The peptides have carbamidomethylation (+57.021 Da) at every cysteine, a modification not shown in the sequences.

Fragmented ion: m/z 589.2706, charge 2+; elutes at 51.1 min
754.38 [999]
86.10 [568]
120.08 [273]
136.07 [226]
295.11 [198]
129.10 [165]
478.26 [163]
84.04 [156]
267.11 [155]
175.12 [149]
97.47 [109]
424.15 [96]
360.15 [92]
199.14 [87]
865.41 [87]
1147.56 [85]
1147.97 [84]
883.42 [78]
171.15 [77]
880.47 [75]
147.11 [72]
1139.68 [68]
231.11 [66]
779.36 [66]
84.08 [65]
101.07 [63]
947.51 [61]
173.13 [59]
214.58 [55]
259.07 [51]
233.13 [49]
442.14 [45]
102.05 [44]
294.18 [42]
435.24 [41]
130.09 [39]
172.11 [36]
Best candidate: M(ox)FEPYTAFR
Assignment confidence: 90%
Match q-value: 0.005
Precursor neutral mass: 1176.527 Da
Residues the ladder does not order: M1-F2, P4-F8
Matched peaks: 84.04 (immonium E-H2O), 102.05 (immonium E), 120.08 (immonium F), 136.07 (immonium Y), 175.12 (y1+), 231.11 (b2-CH4SO+), 267.11 (a2+), 295.11 (b2+), 360.15 (b3-CH4SO+), 424.15 (b3+), 754.38 (y6+), 865.41 (y7-H2O+), 883.42 (y7+)

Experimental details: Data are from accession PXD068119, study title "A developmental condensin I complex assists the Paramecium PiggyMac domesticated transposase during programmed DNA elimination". Source species: Paramecium tetraurelia. Proteins were cut into peptides with trypsin. For these measurements the instrument was timsTOF Pro 2.